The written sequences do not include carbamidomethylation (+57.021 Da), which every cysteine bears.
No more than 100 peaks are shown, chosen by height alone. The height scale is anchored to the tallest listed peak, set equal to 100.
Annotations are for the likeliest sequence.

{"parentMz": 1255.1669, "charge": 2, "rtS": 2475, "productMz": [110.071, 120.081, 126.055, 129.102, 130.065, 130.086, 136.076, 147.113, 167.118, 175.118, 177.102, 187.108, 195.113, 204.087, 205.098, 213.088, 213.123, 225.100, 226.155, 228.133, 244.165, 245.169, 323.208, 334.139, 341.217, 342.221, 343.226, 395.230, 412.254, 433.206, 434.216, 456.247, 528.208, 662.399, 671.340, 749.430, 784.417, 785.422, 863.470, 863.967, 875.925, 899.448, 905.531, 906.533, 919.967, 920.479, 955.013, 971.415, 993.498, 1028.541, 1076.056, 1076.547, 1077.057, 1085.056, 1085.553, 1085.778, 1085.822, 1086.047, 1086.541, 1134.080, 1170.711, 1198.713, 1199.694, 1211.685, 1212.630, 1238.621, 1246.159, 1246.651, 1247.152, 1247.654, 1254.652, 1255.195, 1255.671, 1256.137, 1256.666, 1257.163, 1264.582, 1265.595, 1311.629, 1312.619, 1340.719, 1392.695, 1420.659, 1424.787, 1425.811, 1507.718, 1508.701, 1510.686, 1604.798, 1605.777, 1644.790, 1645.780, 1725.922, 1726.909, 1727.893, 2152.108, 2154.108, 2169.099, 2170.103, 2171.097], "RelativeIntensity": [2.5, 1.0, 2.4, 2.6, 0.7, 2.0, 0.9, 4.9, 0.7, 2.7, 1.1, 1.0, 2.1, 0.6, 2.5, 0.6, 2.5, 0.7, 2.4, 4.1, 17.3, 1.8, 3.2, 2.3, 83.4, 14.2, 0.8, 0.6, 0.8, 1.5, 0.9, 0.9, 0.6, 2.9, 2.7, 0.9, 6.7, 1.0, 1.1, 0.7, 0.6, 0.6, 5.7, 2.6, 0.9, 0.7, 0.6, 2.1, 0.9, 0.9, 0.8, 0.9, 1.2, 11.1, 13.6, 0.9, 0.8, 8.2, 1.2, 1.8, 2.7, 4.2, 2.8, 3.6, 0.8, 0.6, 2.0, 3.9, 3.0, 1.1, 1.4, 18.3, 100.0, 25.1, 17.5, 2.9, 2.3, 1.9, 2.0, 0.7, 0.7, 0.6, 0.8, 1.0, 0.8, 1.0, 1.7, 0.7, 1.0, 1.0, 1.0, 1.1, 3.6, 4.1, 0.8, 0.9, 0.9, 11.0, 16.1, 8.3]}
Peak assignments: 147.113: y1 +K; 244.165: y2 +P; 456.247: y4 +DP; 671.340: y6 +SQ; 784.417: y7 +I; 899.448: y8 +D; 1311.629: y11 +PEW; 1507.718: y13 +PV; 1604.798: y14 +P; 228.133: b2 +LN; 341.217: b3 +L; 662.399: b6 +LAH; 749.430: b7 +S; 905.531: b8 +R; 1198.713: b11 +PPV; 1424.787: b13 +PE; 1725.922: b15 +WD; 863.470: b15²⁺; 2169.099: b19; 1085.056: b19²⁺; 129.102: y1-H2O; 130.086: y1-NH3; 226.155: y2-H2O; 1392.695: y12-H2O; 323.208: b3-H2O; 955.013: b17-NH3²⁺; 2152.108: b19-NH3; 1076.056: b19-H2O²⁺; 1170.711: a11; 1246.159: prec-H2O²⁺; 1246.651: prec-NH3²⁺; 167.118: int. PP-CO; 195.113: int. PP; 213.088: int. DP; 225.100: int. HS; 412.254: int. NLLA; 528.208: int. PEWD; 110.071: H immonium; 245.169: y2 iso1; 342.221: b3 iso1; 343.226: b3 iso2; 785.422: y7 iso1; 863.967: b15²⁺ iso1; 906.533: b8 iso1; 1085.553: b19²⁺ iso1; 1086.047: b19²⁺ iso2; 1086.541: b19²⁺ iso3; 1247.152: prec-NH3²⁺ iso1; 1247.654: prec-NH3²⁺ iso2; 2170.103: b19 iso1; 2171.097: b19 iso2
Proposed peptide: LNLLAHSRPPVPEWDISQDPPK
Reliability: very strong
Mods: none; Elemental formula: C114H177N31O33; Mass error: +2.7 ppm; Share of listed intensity explained: 55%; Bond coverage: 15 of 21; Organism: Homo sapiens; Order not fixed by the main ion series: L1-N2, L4-H6, P10-V11, P12-E13, S17-Q18

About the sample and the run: Species of origin: Homo sapiens. Sample details: run type: fraction series; strain: HCCLM3; material: cells; health: hepatocellular carcinoma; method: Q Exactive, data-dependent LC-MS/MS. Frag. method: HCD.